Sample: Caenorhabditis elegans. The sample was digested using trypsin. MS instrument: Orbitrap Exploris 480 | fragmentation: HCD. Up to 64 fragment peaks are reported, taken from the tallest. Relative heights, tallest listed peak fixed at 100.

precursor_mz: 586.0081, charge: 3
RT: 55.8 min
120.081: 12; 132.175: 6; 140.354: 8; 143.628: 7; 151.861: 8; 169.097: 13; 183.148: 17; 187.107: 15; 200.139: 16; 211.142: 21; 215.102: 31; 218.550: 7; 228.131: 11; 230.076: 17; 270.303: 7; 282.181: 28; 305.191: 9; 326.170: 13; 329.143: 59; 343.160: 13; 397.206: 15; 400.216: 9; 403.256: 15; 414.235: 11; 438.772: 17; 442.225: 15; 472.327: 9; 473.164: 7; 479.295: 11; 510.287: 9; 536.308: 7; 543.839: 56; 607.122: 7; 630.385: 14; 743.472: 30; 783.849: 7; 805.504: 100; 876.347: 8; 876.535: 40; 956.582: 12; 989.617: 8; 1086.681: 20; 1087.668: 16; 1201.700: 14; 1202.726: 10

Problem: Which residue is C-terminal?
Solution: Arginine, written R.

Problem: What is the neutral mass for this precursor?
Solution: 1755.002 Da; that is (m/z − 1.00728) times 3.

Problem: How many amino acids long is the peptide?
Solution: Its length is 16 residues.

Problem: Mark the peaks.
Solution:
- 472.33: y4
- 305.19: y5++ +H
- 805.50: y7 +PV
- 403.26: y7++
- 876.54: y8 +A
- 438.77: y8++
- 989.62: y9 +I
- 1086.68: y10 +P
- 543.84: y10++
- 1201.70: y11 +D
- 215.10: b2 +VD
- 329.14: b3 +N
- 442.23: b4 +L
- 187.11: a2
- 414.24: a4
- 169.10: int(AP)
- 183.15: int(PI-CO)
- 200.14: int(NL-CO)
- 211.14: int(PI)
- 228.13: int(NL)
- 230.08: int(DN)
- 282.18: int(PIA)
- 326.17: int(LDP)
- 343.16: int(DNL)
- 397.21: int(DPIA)

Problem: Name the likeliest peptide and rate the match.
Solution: VDNLLDPIAPVHAILR
Reliability: 99%

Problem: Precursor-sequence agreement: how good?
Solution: The deviation from the calculated m/z of 586.0087 is -1.0 ppm.

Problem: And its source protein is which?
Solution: Guanine nucleotide-binding protein-like 3 homolog (nst-1, Q21086), residues 335 to 350.

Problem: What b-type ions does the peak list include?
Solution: b2, b3 and b4.